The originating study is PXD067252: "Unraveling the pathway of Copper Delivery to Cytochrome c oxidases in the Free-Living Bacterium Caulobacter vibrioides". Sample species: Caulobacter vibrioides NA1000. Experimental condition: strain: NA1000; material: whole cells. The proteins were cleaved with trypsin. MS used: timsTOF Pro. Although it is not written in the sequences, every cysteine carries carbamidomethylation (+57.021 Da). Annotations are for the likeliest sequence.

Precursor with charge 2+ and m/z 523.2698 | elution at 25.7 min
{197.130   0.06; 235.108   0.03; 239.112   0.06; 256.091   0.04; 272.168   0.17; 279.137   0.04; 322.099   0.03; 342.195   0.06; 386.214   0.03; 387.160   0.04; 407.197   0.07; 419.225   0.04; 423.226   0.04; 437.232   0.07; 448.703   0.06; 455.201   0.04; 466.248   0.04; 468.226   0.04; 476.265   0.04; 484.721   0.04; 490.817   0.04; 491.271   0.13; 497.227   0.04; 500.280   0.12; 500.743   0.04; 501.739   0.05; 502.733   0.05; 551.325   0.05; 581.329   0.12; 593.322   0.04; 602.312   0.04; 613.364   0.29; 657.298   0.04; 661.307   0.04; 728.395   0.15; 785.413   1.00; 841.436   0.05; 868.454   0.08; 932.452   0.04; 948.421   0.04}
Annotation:
| m/z | ion |
|---|---|
| 272.168 | y2 +PR |
| 500.280 | y4 +VE |
| 613.364 | y5 +L |
| 728.395 | y6 +D |
| 785.413 | y7 +G |
| 932.452 | y8 +M(ox) |
| 868.454 | y8-CH4SO |
| 581.329 | b6-CH4SO |
| 491.271 | precursor-CH4SO^2 |
First choice: LM(ox)GDLVEPR (very strong, 99%)
PTMs: oxidation on M2
Molecular formula: C44H76N12O15S
Error: -2.2 ppm
Intensity explained: 60%
Backbone bonds with an ion: 6 of 8
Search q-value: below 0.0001
Taxon: Caulobacter vibrioides
Residues whose order the peaks leave open: V6-E7, P8-R9